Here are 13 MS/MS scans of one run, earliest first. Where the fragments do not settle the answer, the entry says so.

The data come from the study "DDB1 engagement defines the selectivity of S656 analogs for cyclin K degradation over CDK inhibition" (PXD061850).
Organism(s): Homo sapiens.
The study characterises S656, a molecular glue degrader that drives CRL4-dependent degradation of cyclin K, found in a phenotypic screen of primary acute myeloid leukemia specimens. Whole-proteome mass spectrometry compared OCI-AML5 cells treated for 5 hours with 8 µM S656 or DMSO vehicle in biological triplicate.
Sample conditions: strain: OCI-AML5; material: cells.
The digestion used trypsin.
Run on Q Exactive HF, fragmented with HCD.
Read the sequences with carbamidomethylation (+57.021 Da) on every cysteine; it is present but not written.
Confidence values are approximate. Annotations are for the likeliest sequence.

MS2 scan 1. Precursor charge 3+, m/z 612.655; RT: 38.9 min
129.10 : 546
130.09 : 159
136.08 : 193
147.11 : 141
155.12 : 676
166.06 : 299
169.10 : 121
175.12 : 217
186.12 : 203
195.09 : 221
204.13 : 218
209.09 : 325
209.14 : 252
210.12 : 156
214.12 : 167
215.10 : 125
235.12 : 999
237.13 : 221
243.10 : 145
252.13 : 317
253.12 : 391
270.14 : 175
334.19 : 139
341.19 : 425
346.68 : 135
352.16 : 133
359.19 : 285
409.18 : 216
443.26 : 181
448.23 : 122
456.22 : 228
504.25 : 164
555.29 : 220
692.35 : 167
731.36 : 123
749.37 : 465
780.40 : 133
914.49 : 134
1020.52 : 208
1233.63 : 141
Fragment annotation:
147.11 y1 +K
204.13 y2 +G
341.19 y3 +H
456.22 y4 +D
555.29 y5 +V
692.35 y6 +H
346.68 y6^2+
749.37 y7 +G
1020.52 y10 +GTI
1233.63 y12 +NV
270.14 b2 +(+26.02)-DK
504.25 b4 +PH
359.19 b6^2+ +VN
129.10 y1-H2O
130.09 y1-NH3
186.12 y2-H2O
731.36 y7-H2O
252.13 b2-H2O
253.12 b2-NH3
195.09 GH internal
209.14 HV-CO internal
214.12 VN internal
215.10 VD internal
235.12 PH internal
237.13 HV internal
334.19 PHV internal
352.16 HVD internal
409.18 GHVD internal
448.23 PHVN internal
Putative peptide: (+26.02)-DKPHVNVGTIGHVDHGK 0.85
Mods: an acetaldehyde adduct on the N-terminus | Calculated monoisotopic mass: 1834.9438 Da | Share of listed intensity explained: 74% | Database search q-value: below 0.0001 | Neutral mass: 1834.943 Da | Order not shown by the fragments: D1-K2, P3-H4, G8-I10

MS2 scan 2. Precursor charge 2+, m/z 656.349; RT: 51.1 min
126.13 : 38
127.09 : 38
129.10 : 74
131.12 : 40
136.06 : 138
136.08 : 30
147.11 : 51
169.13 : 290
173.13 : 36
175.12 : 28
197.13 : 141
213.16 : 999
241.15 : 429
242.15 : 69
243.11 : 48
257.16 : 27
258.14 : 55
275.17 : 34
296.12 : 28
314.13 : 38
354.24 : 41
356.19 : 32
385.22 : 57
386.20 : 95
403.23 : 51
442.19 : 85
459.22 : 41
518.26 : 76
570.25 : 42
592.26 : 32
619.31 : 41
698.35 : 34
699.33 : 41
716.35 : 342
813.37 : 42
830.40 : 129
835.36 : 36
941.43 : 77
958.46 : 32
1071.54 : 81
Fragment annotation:
147.11 y1 +K
275.17 y2 +Q
403.23 y3 +Q
518.26 y4 +D
619.31 y5 +T
716.35 y6 +P
830.40 y7 +N
958.46 y8 +Q
1071.54 y9 +I
241.15 b2 +(+26.02)-TI
354.24 b3 +I
129.10 y1-H2O
257.16 y2-H2O
258.14 y2-NH3
385.22 y3-H2O
386.20 y3-NH3
698.35 y6-H2O
699.33 y6-NH3
813.37 y7-NH3
941.43 y8-NH3
213.16 a2
242.15 IQ internal
243.11 QN internal
296.12 PTD-H2O internal
314.13 PTD internal
356.19 IQN internal
442.19 PTDQ internal
570.25 PTDQQ internal
Putative peptide: (+26.02)-TIIQNPTDQQK 0.85
Mods: an acetaldehyde adduct on the N-terminus | Calculated monoisotopic mass: 1310.6830 Da | Share of listed intensity explained: 78% | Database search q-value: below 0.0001 | Neutral mass: 1310.683 Da | Order not shown by the fragments: T1-I2

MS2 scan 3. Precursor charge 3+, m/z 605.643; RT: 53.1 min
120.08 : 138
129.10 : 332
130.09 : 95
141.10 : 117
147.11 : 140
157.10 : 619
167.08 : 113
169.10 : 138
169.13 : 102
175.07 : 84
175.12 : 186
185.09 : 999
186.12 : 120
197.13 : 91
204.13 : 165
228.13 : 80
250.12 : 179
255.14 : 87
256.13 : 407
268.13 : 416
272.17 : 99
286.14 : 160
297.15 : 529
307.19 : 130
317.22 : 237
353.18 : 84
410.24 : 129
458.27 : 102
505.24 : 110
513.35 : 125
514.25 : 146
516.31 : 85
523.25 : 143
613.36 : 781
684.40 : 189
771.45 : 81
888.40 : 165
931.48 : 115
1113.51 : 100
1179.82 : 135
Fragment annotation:
147.11 y1 +K
204.13 y2 +G
317.22 y3 +L
516.31 y5 +AQ
613.36 y6 +P
307.19 y6^2+
684.40 y7 +A
185.09 b2 +(+26.02)-SA
256.13 b3 +A
353.18 b4 +P
129.10 y1-H2O
130.09 y1-NH3
186.12 y2-H2O
167.08 b2-H2O
523.25 b6-H2O
157.10 a2
228.13 a3
141.10 AP-CO internal
169.10 AP internal
175.07 SS internal
268.13 PST-H2O internal
286.14 PST internal
297.15 PAQ internal
410.24 PAQL internal
514.25 PSTLD internal
Putative peptide: (+26.02)-SAAPSTLDSSSTAPAQLGK 0.90
Mods: an acetaldehyde adduct on the N-terminus | Calculated monoisotopic mass: 1813.9058 Da | Share of listed intensity explained: 78% | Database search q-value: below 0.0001 | Neutral mass: 1813.907 Da | Order not shown by the fragments: S1-A2, S5-T12, A15-Q16

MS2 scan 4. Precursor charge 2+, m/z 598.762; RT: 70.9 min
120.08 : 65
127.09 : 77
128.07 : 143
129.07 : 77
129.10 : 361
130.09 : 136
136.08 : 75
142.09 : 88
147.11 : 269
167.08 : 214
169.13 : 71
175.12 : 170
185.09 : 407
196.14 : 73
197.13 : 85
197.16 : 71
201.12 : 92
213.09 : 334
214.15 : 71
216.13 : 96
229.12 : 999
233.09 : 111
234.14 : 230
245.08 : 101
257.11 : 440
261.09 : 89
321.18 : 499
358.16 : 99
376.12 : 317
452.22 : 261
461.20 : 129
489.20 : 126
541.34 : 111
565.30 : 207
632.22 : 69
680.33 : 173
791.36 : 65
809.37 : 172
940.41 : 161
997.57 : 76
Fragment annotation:
147.11 y1 +K
234.14 y2 +S
321.18 y3 +S
452.22 y4 +M
565.30 y5 +L
680.33 y6 +D
809.37 y7 +E
940.41 y8 +M
128.07 b1 +(+26.02)-T
257.11 b2 +E
632.22 b5 +MED
129.10 y1-H2O
130.09 y1-NH3
216.13 y2-H2O
791.36 y7-H2O
229.12 a2
233.09 EM-CO internal
245.08 ED internal
261.09 EM internal
358.16 EDL internal
376.12 MED internal
489.20 MEDL internal
Putative peptide: (+26.02)-TEMEDLMSSK 0.85
Mods: an acetaldehyde adduct on the N-terminus | Calculated monoisotopic mass: 1195.5101 Da | Share of listed intensity explained: 69% | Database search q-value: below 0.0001 | Neutral mass: 1195.509 Da | Order not shown by the fragments: none

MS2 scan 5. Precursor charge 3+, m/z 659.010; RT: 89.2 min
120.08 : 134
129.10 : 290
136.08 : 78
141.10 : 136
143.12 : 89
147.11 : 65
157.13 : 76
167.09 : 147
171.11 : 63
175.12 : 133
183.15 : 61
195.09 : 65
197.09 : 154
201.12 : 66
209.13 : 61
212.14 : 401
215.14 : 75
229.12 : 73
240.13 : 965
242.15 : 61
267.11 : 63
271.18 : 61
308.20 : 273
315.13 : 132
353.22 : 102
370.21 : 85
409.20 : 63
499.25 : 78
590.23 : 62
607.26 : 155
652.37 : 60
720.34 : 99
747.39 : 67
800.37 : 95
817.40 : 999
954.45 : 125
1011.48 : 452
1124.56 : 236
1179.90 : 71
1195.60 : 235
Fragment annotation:
175.12 y1 +R
607.26 y6
720.34 y7 +L
817.40 y8 +P
409.20 y8^2+
954.45 y9 +H
1011.48 y10 +G
1124.56 y11 +L
1195.60 y12 +A
747.39 y16^2+
240.13 b2 +(+26.02)-VN
353.22 b3 +I
267.11 y5-NH3^2+
590.23 y6-NH3
800.37 y8-NH3
212.14 a2
143.12 LG-CO internal
167.09 GH-CO internal
171.11 LG internal
195.09 GH internal
242.15 GAI internal
315.13 EGGA internal
Putative peptide: (+26.02)-VNIEGGAIALGHPLGASGCR 0.85
Mods: an acetaldehyde adduct on the N-terminus | Calculated monoisotopic mass: 1974.0105 Da | Share of listed intensity explained: 72% | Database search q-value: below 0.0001 | Neutral mass: 1974.008 Da | Order not shown by the fragments: V1-N2, G5-I8, G15-C19

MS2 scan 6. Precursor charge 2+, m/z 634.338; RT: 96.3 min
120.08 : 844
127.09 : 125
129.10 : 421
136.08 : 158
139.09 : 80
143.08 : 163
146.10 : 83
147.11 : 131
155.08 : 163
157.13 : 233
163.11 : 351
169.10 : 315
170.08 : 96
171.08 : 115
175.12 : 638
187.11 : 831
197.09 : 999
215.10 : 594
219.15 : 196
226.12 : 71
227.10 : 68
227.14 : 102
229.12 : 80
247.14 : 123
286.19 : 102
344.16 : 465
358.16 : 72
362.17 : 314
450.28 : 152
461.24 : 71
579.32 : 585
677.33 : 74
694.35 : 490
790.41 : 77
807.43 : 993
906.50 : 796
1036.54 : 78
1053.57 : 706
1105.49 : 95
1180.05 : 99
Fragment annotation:
175.12 y1 +R
450.28 y3 +FK
579.32 y4 +E
694.35 y5 +D
807.43 y6 +L
906.50 y7 +V
1053.57 y8 +F
215.10 b2 +(+26.02)-ST
362.17 b3 +F
461.24 b4 +V
286.19 y2-NH3
677.33 y5-NH3
790.41 y6-NH3
1036.54 y8-NH3
197.09 b2-H2O
344.16 b3-H2O
187.11 a2
219.15 FV-CO internal
229.12 LD internal
247.14 FV internal
358.16 LDE internal
120.08 imm(F)
Putative peptide: (+26.02)-STFVLDEFKR 0.85
Mods: an acetaldehyde adduct on the N-terminus | Calculated monoisotopic mass: 1266.6608 Da | Share of listed intensity explained: 76% | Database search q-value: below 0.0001 | Neutral mass: 1266.661 Da | Order not shown by the fragments: S1-T2, F8-K9

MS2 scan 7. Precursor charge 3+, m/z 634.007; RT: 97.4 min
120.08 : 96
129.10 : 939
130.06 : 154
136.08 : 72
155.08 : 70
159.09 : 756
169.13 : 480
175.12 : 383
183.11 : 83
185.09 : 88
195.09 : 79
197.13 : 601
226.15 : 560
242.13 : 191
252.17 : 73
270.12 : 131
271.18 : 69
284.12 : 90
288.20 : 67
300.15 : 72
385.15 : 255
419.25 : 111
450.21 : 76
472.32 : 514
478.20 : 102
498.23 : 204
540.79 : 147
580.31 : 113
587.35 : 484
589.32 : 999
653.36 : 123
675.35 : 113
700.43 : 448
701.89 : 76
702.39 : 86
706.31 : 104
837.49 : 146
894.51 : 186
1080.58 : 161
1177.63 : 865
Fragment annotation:
175.12 y1 +R
288.20 y2 +L
472.32 y4 +AL
587.35 y5 +D
700.43 y6 +L
837.49 y7 +H
419.25 y7^2+
894.51 y8 +G
1080.58 y10 +GE
540.79 y10^2+
1177.63 y11 +P
589.32 y11^2+
653.36 y12^2+ +K
701.89 y13^2+ +P
197.13 b2 +(+26.02)-LG
498.23 b4 +WD
271.18 y2-NH3
580.31 y11-H2O^2+
169.13 a2
155.08 PG internal
195.09 GH internal
226.15 PK internal
284.12 PGE internal
300.15 LDA internal
478.20 PGEGH internal
159.09 imm(W)
702.39 y13^2+ isotope
Putative peptide: (+26.02)-LGWDPKPGEGHLDALLR 0.90
Mods: an acetaldehyde adduct on the N-terminus | Calculated monoisotopic mass: 1899.0003 Da | Share of listed intensity explained: 77% | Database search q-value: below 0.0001 | Neutral mass: 1898.999 Da | Order not shown by the fragments: L1-G2, W3-D4, G8-E9, A14-L15

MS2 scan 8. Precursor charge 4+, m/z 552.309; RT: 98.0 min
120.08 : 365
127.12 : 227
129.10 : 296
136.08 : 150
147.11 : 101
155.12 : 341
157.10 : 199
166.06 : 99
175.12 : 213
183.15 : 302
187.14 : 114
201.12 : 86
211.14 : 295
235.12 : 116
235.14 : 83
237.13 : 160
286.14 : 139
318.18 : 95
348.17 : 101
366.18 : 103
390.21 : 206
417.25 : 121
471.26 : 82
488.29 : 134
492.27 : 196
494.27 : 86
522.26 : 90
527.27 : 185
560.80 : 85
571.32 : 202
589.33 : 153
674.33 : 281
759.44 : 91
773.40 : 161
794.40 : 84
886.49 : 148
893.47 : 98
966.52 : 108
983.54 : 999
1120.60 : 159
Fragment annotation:
175.12 y1 +R
390.21 y3 +TN
527.27 y4 +H
674.33 y5 +F
773.40 y6 +V
886.49 y7 +L
983.54 y8 +P
492.27 y8^2+
1120.60 y9 +H
560.80 y9^2+
155.12 b1 +(+26.02)-K
318.18 b2 +Y
417.25 b3 +V
488.29 b4 +A
589.33 b5 +T
759.44 b7 +LG
966.52 y8-NH3
471.26 b4-NH3
571.32 b5-H2O
127.12 a1
129.10 GV-CO internal
157.10 GV internal
183.15 PL-CO internal
211.14 PL internal
235.12 HP internal
237.13 VH internal
286.14 GVE internal
348.17 EVH-H2O internal
366.18 EVH internal
120.08 imm(F)
136.08 imm(Y)
Putative peptide: (+26.02)-KYVATLGVEVHPLVFHTNR 0.90
Mods: an acetaldehyde adduct on the N-terminus | Calculated monoisotopic mass: 2205.2059 Da | Share of listed intensity explained: 88% | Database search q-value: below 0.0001 | Neutral mass: 2205.207 Da | Order not shown by the fragments: L6-G7, V8-V10, T17-N18

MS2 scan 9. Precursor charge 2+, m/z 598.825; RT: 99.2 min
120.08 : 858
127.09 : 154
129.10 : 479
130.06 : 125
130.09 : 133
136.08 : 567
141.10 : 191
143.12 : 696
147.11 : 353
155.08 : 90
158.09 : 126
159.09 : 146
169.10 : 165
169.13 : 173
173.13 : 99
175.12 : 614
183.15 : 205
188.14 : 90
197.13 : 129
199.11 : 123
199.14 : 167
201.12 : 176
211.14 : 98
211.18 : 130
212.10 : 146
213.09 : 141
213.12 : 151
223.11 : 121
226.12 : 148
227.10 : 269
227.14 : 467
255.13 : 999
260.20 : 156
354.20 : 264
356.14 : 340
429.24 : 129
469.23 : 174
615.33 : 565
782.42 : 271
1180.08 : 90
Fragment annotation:
147.11 y1 +K
260.20 y2 +L
615.33 y5 +PEE
255.13 b2 +(+26.02)-ID
354.20 b3 +V
129.10 y1-H2O
130.09 y1-NH3
227.14 a2
356.14 PEE internal
469.23 PEEL internal
Putative peptide: (+26.02)-IDVLDPEELK 0.85
Mods: an acetaldehyde adduct on the N-terminus | Calculated monoisotopic mass: 1195.6336 Da | Share of listed intensity explained: 37% | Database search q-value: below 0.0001 | Neutral mass: 1195.635 Da | Order not shown by the fragments: I1-D2, L4-D5, P6-E8

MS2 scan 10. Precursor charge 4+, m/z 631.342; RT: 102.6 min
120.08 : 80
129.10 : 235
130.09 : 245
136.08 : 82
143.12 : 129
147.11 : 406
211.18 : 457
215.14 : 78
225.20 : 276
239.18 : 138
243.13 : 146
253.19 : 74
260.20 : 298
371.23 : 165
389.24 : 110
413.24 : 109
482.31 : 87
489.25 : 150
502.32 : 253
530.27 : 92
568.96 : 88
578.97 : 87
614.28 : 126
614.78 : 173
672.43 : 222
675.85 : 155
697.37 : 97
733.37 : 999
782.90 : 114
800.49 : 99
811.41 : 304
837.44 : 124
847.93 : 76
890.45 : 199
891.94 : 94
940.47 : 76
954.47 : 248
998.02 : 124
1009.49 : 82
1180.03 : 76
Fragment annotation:
147.11 y1 +K
260.20 y2 +I
389.24 y3 +E
502.32 y4 +L
672.43 y6 +GL
800.49 y8 +GA
239.18 b2 +(+26.02)-IV
482.31 b4 +SR
837.44 b7 +PEE
675.85 b11^2+
733.37 b12^2+ +D
489.25 b12^3+
782.90 b13^2+ +V
811.41 b14^2+ +G
890.45 b16^2+ +TG
954.47 b18^2+ +AG
129.10 y1-H2O
130.09 y1-NH3
371.23 y3-H2O
211.18 a2
215.14 EL-CO internal
243.13 EL internal
413.24 GLLE internal
Putative peptide: (+26.02)-IVSRPEELREDDVGTGAGLLEIK 0.80
Neutral mass: 2521.339 Da

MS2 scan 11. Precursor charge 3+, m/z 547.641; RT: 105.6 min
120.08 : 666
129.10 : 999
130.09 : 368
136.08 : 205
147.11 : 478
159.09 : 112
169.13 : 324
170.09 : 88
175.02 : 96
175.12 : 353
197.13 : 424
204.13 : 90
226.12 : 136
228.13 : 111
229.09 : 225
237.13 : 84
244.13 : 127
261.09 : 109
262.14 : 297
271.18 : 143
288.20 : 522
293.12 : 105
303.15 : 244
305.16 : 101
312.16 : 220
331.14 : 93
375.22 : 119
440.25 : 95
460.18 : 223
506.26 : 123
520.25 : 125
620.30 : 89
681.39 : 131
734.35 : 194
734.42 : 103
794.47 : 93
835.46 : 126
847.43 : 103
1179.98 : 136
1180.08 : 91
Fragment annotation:
147.11 y1 +K
262.14 y2 +D
375.22 y3 +L
506.26 y4 +M
620.30 y5 +N
734.35 y6 +N
847.43 y7 +I
197.13 b2 +(+26.02)-VA
312.16 b3 +D
440.25 b4 +K
681.39 b6 +IQ
794.47 b7 +L
129.10 y1-H2O
130.09 y1-NH3
244.13 y2-H2O
169.13 a2
Putative peptide: (+26.02)-VADKIQLINNMLDK 0.90
Mods: an acetaldehyde adduct on the N-terminus | Calculated monoisotopic mass: 1639.8967 Da | Share of listed intensity explained: 49% | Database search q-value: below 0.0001 | Neutral mass: 1639.901 Da | Order not shown by the fragments: V1-A2, I5-Q6

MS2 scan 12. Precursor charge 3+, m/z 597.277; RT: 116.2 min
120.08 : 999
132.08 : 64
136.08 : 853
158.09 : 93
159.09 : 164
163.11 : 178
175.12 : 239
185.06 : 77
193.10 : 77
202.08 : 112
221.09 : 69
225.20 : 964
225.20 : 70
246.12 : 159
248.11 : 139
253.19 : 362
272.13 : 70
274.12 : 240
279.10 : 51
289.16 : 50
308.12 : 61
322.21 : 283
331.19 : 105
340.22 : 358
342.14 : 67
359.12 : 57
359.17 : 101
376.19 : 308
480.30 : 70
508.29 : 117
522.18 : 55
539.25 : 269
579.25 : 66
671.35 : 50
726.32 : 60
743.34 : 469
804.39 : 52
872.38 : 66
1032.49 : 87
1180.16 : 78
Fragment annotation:
175.12 y1 +R
289.16 y2 +N
376.19 y3 +S
539.25 y4 +Y
743.34 y6 +FG
872.38 y7 +E
253.19 b2 +(+26.02)-LI
340.22 b3 +S
804.39 b6 +WYD
158.09 y1-NH3
272.13 y2-NH3
359.17 y3-NH3
579.25 y5-NH3
726.32 y6-NH3
322.21 b3-H2O
508.29 b4-H2O
671.35 b5-H2O
225.20 a2
193.10 GY-CO internal
202.08 SN internal
221.09 GY internal
246.12 SW-CO internal
274.12 SW internal
279.10 YD internal
308.12 GYS internal
359.12 DNE internal
522.18 YDNE internal
120.08 imm(F)
136.08 imm(Y)
159.09 imm(W)
Putative peptide: (+26.02)-LISWYDNEFGYSNR 0.90
Mods: an acetaldehyde adduct on the N-terminus | Calculated monoisotopic mass: 1788.8107 Da | Share of listed intensity explained: 88% | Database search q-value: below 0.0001 | Neutral mass: 1788.809 Da | Order not shown by the fragments: L1-I2, W4-D6, F9-G10

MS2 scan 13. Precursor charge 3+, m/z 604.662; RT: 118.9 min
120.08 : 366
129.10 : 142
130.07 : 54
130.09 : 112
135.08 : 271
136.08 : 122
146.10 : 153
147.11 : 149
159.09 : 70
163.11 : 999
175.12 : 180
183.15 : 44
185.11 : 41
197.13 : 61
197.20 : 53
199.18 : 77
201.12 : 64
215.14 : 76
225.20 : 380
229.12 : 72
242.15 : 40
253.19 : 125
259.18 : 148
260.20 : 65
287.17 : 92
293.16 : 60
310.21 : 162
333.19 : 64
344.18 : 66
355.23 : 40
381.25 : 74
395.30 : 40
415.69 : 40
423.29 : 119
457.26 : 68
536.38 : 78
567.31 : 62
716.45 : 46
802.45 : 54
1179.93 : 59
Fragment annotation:
147.11 y1 +K
333.19 y2 +W
253.19 b2 +(+26.02)-IL
310.21 b3 +G
423.29 b4 +I
536.38 b5 +L
129.10 y1-H2O
130.09 y1-NH3
225.20 a2
395.30 a4
355.23 GILA internal
159.09 imm(W)
Putative peptide: (+26.02)-ILGILALIDEGETDWK 0.40
Neutral mass: 1810.964 Da